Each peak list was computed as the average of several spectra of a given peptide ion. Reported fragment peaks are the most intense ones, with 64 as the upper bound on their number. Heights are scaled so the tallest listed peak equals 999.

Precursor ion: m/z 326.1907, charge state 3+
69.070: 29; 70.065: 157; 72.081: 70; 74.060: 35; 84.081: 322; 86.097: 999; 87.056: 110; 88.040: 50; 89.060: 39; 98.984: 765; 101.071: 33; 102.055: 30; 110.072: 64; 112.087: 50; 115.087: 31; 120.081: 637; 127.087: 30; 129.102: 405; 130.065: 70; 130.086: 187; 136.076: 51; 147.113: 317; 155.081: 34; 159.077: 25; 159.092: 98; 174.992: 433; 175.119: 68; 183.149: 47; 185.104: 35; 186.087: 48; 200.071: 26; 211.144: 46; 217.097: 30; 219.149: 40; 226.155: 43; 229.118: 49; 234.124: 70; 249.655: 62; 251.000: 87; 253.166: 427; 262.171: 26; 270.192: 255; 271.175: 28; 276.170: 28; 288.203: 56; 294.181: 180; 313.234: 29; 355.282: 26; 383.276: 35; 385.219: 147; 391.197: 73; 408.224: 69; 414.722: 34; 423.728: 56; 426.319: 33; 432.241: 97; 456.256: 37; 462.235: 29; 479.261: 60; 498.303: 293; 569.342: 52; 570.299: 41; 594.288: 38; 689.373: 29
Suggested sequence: LRIDANFK
Probability: 99%
Chemical formula: C44H73N13O12
Explained intensity: 66%
Backbone bonds with an ion: 7 of 7
Organism: Escherichia coli
Fragment ions:
69.070: 29 none; 70.065: 157 none; 72.081: 70 none; 74.060: 35 y1^2; 84.081: 322 Imm-K-NH3; 86.097: 999 Imm-L/I; 87.056: 110 Imm-N; 88.040: 50 Imm-D; 89.060: 39 none; 98.984: 765 none; 101.071: 33 none; 102.055: 30 none; 110.072: 64 none; 112.087: 50 Imm-R-NH3; 115.087: 31 none; 120.081: 637 Imm-F; 127.087: 30 b2-NH3^2; 129.102: 405 y1-H2O; 130.065: 70 none; 130.086: 187 y1-NH3; 136.076: 51 none; 147.113: 317 y1; 155.081: 34 none; 159.077: 25 none; 159.092: 98 none; 174.992: 433 none; 175.119: 68 none; 183.149: 47 none; 185.104: 35 none; 186.087: 48 int(AN); 200.071: 26 none; 211.144: 46 none; 217.097: 30 none; 219.149: 40 none; 226.155: 43 none; 229.118: 49 int(ID); 234.124: 70 none; 249.655: 62 b4^2; 251.000: 87 none; 253.166: 427 b2-NH3; 262.171: 26 none; 270.192: 255 b2; 271.175: 28 none; 276.170: 28 b5-H2O^2; 288.203: 56 none; 294.181: 180 y2; 313.234: 29 none; 355.282: 26 a3; 383.276: 35 b3; 385.219: 147 int(RID); 391.197: 73 y3-NH3; 408.224: 69 y3; 414.722: 34 none; 423.728: 56 y7-NH3^2; 426.319: 33 none; 432.241: 97 y7^2; 456.256: 37 int(RIDA); 462.235: 29 y4-NH3; 479.261: 60 y4; 498.303: 293 b4; 569.342: 52 b5; 570.299: 41 none; 594.288: 38 y5; 689.373: 29 none

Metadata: The sample was prepared from Escherichia coli. Fragment ions were generated by HCD.